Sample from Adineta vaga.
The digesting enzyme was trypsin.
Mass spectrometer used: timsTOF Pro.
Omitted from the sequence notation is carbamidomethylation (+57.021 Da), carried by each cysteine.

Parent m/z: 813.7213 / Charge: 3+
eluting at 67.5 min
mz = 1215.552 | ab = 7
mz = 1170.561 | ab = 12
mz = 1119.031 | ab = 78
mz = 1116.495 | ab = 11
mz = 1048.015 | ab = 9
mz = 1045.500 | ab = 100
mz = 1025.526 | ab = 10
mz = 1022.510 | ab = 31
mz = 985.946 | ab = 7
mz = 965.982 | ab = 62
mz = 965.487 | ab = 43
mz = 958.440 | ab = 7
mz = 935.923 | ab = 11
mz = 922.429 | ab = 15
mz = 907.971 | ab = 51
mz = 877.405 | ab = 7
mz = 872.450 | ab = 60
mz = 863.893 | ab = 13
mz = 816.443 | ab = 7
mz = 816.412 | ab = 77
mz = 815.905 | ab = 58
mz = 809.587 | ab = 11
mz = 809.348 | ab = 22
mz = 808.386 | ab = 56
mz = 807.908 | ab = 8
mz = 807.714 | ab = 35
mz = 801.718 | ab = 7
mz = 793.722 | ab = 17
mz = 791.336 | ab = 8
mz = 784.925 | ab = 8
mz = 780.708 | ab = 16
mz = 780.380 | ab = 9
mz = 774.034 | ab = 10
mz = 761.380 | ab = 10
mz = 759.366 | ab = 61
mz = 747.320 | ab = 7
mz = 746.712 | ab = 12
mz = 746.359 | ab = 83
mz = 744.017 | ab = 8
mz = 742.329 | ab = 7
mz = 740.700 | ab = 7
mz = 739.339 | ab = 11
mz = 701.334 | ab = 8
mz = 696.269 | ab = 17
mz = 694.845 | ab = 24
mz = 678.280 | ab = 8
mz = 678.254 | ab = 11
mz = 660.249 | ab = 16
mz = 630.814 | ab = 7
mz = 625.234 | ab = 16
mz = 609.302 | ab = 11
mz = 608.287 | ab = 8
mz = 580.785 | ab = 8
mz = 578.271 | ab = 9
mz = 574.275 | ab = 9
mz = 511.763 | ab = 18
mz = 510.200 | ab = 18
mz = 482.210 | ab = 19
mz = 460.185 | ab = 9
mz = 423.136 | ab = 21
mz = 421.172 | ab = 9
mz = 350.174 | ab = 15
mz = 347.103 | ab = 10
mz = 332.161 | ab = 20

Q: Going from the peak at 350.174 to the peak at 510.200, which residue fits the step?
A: A residue mass of 160.031, that of cysteine (C) with carbamidomethylation, matches the observed gap of 160.026.

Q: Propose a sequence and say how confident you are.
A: TTFCDALIEQTHPYLASTENK, 99%

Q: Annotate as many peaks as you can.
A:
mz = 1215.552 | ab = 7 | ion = none
mz = 1170.561 | ab = 12 | ion = none
mz = 1119.031 | ab = 78 | ion = y19^2+
mz = 1116.495 | ab = 11 | ion = none
mz = 1048.015 | ab = 9 | ion = none
mz = 1045.500 | ab = 100 | ion = y18^2+
mz = 1025.526 | ab = 10 | ion = none
mz = 1022.510 | ab = 31 | ion = y9
mz = 985.946 | ab = 7 | ion = none
mz = 965.982 | ab = 62 | ion = y17^2+ isotope
mz = 965.487 | ab = 43 | ion = y17^2+
mz = 958.440 | ab = 7 | ion = none
mz = 935.923 | ab = 11 | ion = none
mz = 922.429 | ab = 15 | ion = b8
mz = 907.971 | ab = 51 | ion = y16^2+
mz = 877.405 | ab = 7 | ion = none
mz = 872.450 | ab = 60 | ion = y15^2+
mz = 863.893 | ab = 13 | ion = none
mz = 816.443 | ab = 7 | ion = none
mz = 816.412 | ab = 77 | ion = y14^2+ isotope
mz = 815.905 | ab = 58 | ion = y14^2+
mz = 809.587 | ab = 11 | ion = none
mz = 809.348 | ab = 22 | ion = b7
mz = 808.386 | ab = 56 | ion = none
mz = 807.908 | ab = 8 | ion = none
mz = 807.714 | ab = 35 | ion = parent-18^3+
mz = 801.718 | ab = 7 | ion = none
mz = 793.722 | ab = 17 | ion = none
mz = 791.336 | ab = 8 | ion = b7-18
mz = 784.925 | ab = 8 | ion = none
mz = 780.708 | ab = 16 | ion = none
mz = 780.380 | ab = 9 | ion = none
mz = 774.034 | ab = 10 | ion = none
mz = 761.380 | ab = 10 | ion = none
mz = 759.366 | ab = 61 | ion = y13^2+
mz = 747.320 | ab = 7 | ion = none
mz = 746.712 | ab = 12 | ion = none
mz = 746.359 | ab = 83 | ion = y19^3+
mz = 744.017 | ab = 8 | ion = none
mz = 742.329 | ab = 7 | ion = none
mz = 740.700 | ab = 7 | ion = none
mz = 739.339 | ab = 11 | ion = none
mz = 701.334 | ab = 8 | ion = none
mz = 696.269 | ab = 17 | ion = b6
mz = 694.845 | ab = 24 | ion = y12^2+
mz = 678.280 | ab = 8 | ion = none
mz = 678.254 | ab = 11 | ion = b6-18
mz = 660.249 | ab = 16 | ion = none
mz = 630.814 | ab = 7 | ion = y11^2+
mz = 625.234 | ab = 16 | ion = b5
mz = 609.302 | ab = 11 | ion = none
mz = 608.287 | ab = 8 | ion = none
mz = 580.785 | ab = 8 | ion = none
mz = 578.271 | ab = 9 | ion = y5
mz = 574.275 | ab = 9 | ion = none
mz = 511.763 | ab = 18 | ion = y9^2+
mz = 510.200 | ab = 18 | ion = b4
mz = 482.210 | ab = 19 | ion = a4
mz = 460.185 | ab = 9 | ion = int. CDAL
mz = 423.136 | ab = 21 | ion = int. FCD
mz = 421.172 | ab = 9 | ion = none
mz = 350.174 | ab = 15 | ion = b3
mz = 347.103 | ab = 10 | ion = int. CDA
mz = 332.161 | ab = 20 | ion = b3-18